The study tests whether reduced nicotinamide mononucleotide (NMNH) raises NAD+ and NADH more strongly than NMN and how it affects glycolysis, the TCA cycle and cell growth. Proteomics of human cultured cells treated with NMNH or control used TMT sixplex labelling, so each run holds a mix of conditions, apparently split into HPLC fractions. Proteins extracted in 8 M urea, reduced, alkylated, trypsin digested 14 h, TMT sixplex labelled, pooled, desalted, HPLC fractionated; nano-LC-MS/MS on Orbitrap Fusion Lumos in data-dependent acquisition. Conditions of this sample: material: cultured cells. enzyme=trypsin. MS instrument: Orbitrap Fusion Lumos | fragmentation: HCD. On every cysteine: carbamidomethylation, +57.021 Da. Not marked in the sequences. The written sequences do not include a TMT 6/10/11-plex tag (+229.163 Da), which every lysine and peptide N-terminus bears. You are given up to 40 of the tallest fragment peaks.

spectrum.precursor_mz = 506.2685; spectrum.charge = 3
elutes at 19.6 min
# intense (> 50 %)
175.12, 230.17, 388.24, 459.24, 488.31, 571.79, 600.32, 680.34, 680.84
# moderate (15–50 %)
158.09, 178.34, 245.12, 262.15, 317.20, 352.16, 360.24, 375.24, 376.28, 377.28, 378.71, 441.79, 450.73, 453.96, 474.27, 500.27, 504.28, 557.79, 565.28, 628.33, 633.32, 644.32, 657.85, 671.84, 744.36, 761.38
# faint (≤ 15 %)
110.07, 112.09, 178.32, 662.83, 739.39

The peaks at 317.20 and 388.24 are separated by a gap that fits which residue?
The residue mass of alanine (A) is 71.04, which matches the gap of 71.04.

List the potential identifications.
- SAPDRQEEISR (prob. 0.99)

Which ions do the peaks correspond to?
112.09 = imm R-NH3; 158.09 = y1-NH3; 175.12 = y1; 230.17 = cleaved tag; 245.12 = y2-NH3; 262.15 = y2; 317.20 = b1; 360.24 = a2; 375.24 = y3; 378.71 = b5++; 388.24 = b2; 450.73 = y7-NH3++; 459.24 = y7++; 500.27 = precursor-H2O+++; 504.28 = y4; 565.28 = y9++; 571.79 = b8++; 600.32 = b4; 628.33 = b9++; 633.32 = y5; 662.83 = b10-H2O++; 739.39 = b5-NH3; 744.36 = y6-NH3; 761.38 = y6

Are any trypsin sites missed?
1 in total, after R5.